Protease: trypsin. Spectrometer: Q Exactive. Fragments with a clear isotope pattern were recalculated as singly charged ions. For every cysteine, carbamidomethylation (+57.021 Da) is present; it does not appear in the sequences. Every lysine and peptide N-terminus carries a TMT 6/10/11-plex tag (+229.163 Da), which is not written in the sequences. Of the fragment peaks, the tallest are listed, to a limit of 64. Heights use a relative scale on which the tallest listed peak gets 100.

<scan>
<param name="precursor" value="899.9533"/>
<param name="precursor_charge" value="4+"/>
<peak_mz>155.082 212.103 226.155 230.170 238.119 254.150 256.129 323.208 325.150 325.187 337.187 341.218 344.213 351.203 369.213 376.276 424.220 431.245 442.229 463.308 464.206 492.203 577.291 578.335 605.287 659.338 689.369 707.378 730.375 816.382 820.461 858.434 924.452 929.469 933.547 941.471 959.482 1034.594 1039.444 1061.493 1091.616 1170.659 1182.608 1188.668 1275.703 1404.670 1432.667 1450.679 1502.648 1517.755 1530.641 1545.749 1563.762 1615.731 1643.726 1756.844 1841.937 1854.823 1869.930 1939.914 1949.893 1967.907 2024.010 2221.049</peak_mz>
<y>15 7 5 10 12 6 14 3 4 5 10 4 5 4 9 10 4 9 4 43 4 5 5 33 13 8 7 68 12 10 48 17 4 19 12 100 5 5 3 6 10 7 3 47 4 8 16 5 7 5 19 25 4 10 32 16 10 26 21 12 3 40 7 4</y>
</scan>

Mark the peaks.
376.28 -> y1 +K | 463.31 -> y2 +S | 578.34 -> y3 +D | 707.38 -> y4 +E | 820.46 -> y5 +I | 933.55 -> y6 +L | 1034.59 -> y7 +T | 1091.62 -> y8 +G | 1188.67 -> y9 +P | 1275.70 -> y10 +S | 344.21 -> b1 +N | 431.25 -> b2 +S | 659.34 -> b4 +PM | 730.38 -> b5 +A | 858.43 -> b6 +Q | 1039.44 -> b7 +T[+79.9663] | 1530.64 -> b11 | 1643.73 -> b12 +L | 1854.82 -> b14 +PN | 1967.91 -> b15 +I | 1061.49 -> b17 2+ +PG | 2221.05 -> b18 +V | 689.37 -> y4-H2O | 1170.66 -> y9-H2O | 941.47 -> b7-H3PO4 | 1432.67 -> b11-H3PO4 | 1545.75 -> b12-H3PO4 | 1756.84 -> b14-H3PO4 | 1869.93 -> b15-H3PO4 | 1949.89 -> b15-H2O | 2024.01 -> b17-H3PO4 | 1502.65 -> a11 | 1615.73 -> a12 | 1939.91 -> a15 | 155.08 -> internal-PG | 212.10 -> internal-PN | 238.12 -> internal-PGT-H2O | 254.15 -> internal-PGV | 256.13 -> internal-PGT | 325.19 -> internal-LPN | 369.21 -> internal-PGTL | 442.23 -> internal-PGVTS | 492.20 -> internal-PPCH | 605.29 -> internal-PPCHL | 230.17 -> intact tag

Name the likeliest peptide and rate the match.
  NSPMAQT[+79.9663]PPCHLPNIPGVTSPGTLIEDSK: high, 99%

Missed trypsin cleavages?
No.

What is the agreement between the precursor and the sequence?
The error is +0.5 ppm, given a calculated m/z of 899.9528.

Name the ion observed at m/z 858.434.
m/z: 858.434 | Ion: b6 | Description: the first 6 residues (NSPMAQ), charge 1+